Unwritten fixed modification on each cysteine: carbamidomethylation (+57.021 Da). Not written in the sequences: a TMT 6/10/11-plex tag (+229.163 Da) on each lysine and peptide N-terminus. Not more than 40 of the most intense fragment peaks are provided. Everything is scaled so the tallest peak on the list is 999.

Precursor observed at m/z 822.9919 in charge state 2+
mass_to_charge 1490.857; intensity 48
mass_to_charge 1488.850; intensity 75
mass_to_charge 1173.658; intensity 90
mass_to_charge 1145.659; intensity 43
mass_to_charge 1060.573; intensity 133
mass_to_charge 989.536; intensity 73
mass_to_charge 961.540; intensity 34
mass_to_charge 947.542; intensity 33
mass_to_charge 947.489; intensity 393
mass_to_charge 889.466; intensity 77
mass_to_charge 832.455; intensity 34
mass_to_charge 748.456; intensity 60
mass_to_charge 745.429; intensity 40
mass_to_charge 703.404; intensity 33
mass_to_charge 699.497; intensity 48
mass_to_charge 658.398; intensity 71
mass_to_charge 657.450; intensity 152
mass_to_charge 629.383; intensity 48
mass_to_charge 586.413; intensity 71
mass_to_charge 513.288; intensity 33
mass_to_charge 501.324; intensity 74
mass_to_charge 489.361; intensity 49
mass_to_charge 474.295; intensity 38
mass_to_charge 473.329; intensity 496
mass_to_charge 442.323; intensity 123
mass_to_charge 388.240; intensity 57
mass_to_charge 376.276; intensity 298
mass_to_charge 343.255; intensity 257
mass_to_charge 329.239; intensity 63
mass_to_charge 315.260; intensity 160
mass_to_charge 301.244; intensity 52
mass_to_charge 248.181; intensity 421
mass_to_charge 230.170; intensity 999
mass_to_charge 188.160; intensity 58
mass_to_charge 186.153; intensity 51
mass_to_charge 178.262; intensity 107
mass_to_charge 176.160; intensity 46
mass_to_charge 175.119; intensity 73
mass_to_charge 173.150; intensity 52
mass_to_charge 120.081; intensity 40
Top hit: IMQETGVPALK
Assignment confidence: secure
Calculated mass: 1643.9686 Da
Order not shown by the fragments: Q3-G6, P8-A9
Annotated peaks:
- whole tag, 230.17
- a(1), 315.26
- b(1), 343.26
- y(1), 376.28
- b(2), 474.30
- y(2), 489.36
- y(4), 657.45
- b(6), 889.47

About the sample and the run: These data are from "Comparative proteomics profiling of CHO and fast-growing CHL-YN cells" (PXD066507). The sample was obtained from Cricetulus griseus. Sample conditions: tmt channels: CHO-K1-IgG cells, CHL-YN-IgG cells, lung tissue (triplicates); fraction: 12. Protease used: trypsin. Acquisition: HCD on Orbitrap Fusion Lumos.